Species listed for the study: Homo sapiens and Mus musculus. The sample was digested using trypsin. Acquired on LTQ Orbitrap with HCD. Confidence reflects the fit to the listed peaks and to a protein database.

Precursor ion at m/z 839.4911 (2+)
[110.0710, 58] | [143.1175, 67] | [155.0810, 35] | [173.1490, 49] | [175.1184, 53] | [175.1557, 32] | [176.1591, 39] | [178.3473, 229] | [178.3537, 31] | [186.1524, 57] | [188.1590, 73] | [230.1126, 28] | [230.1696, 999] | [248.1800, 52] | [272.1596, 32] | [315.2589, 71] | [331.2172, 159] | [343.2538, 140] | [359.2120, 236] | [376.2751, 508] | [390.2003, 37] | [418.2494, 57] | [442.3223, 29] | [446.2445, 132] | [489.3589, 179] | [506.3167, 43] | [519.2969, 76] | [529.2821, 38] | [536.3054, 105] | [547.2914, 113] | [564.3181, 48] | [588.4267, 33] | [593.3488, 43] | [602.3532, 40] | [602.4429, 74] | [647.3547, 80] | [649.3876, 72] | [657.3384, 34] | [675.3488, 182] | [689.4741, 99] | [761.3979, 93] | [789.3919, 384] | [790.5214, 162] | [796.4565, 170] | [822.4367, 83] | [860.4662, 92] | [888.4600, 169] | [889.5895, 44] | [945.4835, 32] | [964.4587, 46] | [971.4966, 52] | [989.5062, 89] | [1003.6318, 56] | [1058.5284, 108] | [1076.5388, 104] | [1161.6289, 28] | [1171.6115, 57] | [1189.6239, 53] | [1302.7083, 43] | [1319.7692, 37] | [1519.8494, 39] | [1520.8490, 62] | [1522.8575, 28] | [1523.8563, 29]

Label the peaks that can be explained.
376.28: y_1 +K(tmt)
489.36: y_2 +L
602.44: y_3 +L
689.47: y_4 +S
790.52: y_5 +T
889.59: y_6 +V
1003.63: y_7 +N
1319.77: y_10 +STQ
359.21: b_1 +(tmt)-E
446.24: b_2 +S
547.29: b_3 +T
675.35: b_4 +Q
789.39: b_5 +N
888.46: b_6 +V
989.51: b_7 +T
1076.54: b_8 +S
1189.62: b_9 +L
1302.71: b_10 +L
529.28: b_3-H2O
657.34: b_4-H2O
971.50: b_7-H2O
1058.53: b_8-H2O
1171.61: b_9-H2O
331.22: a_1
418.25: a_2
519.30: a_3
647.35: a_4
761.40: a_5
860.47: a_6
1161.63: a_9
230.11: int(TQ)
230.17: intact tag

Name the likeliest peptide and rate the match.
(tmt)-ESTQNVTSLLK(tmt) (99%)

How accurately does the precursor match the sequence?
theoretical_mz=839.4930; error=-2.3 ppm.